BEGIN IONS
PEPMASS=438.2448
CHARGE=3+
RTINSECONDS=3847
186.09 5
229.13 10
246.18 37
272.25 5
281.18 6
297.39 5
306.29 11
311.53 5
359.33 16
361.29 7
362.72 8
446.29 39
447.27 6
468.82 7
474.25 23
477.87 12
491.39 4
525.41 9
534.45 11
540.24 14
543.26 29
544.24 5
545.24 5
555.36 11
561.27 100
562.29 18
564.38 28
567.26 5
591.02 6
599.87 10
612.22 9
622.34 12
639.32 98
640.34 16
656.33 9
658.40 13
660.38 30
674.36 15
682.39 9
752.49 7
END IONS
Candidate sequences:
- NAKPEVLDSIAR (99%)
Chemical formula: C56H97N17O19 | Calculated monoisotopic mass: 1311.7147 Da | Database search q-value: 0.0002 | Measured neutral mass: 1311.713 Da | Order not shown by the fragments: K3-E5, A11-R12
Peak assignments:
186.09: b2
229.13: y2-NH3
246.18: y2
281.18: y5++
359.33: y3
446.29: y4
447.27: y4 isotope
468.82: b9-H2O++
477.87: b9++
491.39: y9-H2O++
525.41: b10-H2O++
534.45: b10++
540.24: b5
543.26: y5-H2O
555.36: y10-H2O++
561.27: y5
562.29: y5 isotope
564.38: y10++
599.87: y11++
622.34: b6-NH3
639.32: b6
640.34: b6 isotope
656.33: y6-H2O
674.36: y6
752.49: b7

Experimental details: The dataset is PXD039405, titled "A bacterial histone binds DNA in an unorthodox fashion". Experimental condition: organism: Bdellovibrio bacteriovorus; material: cells; extract: sucrose gradient top fraction (soluble cytosolic proteins); method: LTQ Orbitrap Velos, CID, 120 min stepped gradient. The protease used was trypsin. Peptides were fragmented with CID. Fragment m/z values are accurate only to about 0.5.